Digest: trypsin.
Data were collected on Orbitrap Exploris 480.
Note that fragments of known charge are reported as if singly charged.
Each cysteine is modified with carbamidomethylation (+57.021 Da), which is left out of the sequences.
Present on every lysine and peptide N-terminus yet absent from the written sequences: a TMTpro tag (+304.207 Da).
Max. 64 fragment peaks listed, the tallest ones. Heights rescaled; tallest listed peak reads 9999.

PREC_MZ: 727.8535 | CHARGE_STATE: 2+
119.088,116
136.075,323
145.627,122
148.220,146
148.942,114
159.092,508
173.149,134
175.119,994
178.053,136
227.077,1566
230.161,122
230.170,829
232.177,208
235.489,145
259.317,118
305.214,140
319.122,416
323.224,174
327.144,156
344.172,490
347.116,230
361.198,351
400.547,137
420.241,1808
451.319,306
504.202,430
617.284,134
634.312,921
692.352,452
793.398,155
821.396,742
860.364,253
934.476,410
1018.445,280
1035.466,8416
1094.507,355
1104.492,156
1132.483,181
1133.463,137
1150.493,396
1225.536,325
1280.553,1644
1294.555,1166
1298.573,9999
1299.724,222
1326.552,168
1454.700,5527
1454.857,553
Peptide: N(+0.98)GTNELCWR (99%)
Modified residues: deamidation on N1; Precursor mass error: -1.4 ppm; Explained intensity: 52%; Backbone bonds with an ion: 6 of 8; Neutral mass: 1453.692 Da; Order taken from the database: G2-N4
Assignments: immonium W at 159.092, y1 at 175.119, intact tag at 305.214, y2-NH3 at 344.172, y2 at 361.198, b1 at 420.241, y3-NH3 at 504.202, y4-NH3 at 617.284, y4 at 634.312, b4 at 692.352, a5 at 793.398, b5 at 821.396, y6-NH3 at 860.364, b6 at 934.476, y8-NH3 at 1018.445, y8 at 1035.466, b7 at 1094.507, precursor at 1454.700